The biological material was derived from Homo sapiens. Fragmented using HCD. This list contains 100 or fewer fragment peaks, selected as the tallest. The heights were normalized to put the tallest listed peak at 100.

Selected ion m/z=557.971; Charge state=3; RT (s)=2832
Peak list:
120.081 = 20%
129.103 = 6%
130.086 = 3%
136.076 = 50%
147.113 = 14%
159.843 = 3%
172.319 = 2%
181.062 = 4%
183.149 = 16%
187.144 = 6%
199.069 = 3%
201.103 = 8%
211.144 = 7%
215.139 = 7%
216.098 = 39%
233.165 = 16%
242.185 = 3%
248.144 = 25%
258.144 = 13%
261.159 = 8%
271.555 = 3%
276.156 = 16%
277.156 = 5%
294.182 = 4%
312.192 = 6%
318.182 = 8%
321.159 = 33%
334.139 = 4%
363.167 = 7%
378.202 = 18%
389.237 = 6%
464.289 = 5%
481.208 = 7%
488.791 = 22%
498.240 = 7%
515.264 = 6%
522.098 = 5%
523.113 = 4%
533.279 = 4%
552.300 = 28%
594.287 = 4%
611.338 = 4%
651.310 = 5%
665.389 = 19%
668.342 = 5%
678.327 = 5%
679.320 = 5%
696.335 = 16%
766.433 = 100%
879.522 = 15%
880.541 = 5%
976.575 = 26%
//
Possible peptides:
#1 SQFLGYPITLYLEK, 50%
#2 SQFIGYPITLYLEK, 50%
Precursor neutral mass: 1670.891 Da
Peak identities (best match):
120.081: F immonium
129.103: y1-H2O
130.086: y1-NH3
136.076: Y immonium
147.113: y1
183.149: PI-CO internal
187.144: IT-CO internal
199.069: b2-NH3
211.144: PI internal
215.139: IT internal
216.098: b2
233.165: FL-CO internal
258.144: y2-H2O
261.159: FL internal
276.156: y2
277.156: LY internal
294.182: PIT-H2O internal
312.192: PIT internal
318.182: FLG internal
363.167: b3
378.202: TLY internal
389.237: y3
488.791: y8^2
515.264: b5-H2O
533.279: b5
552.300: y4
665.389: y5
668.342: a6
678.327: b6-H2O
696.335: b6
766.433: y6
879.522: y7
976.575: y8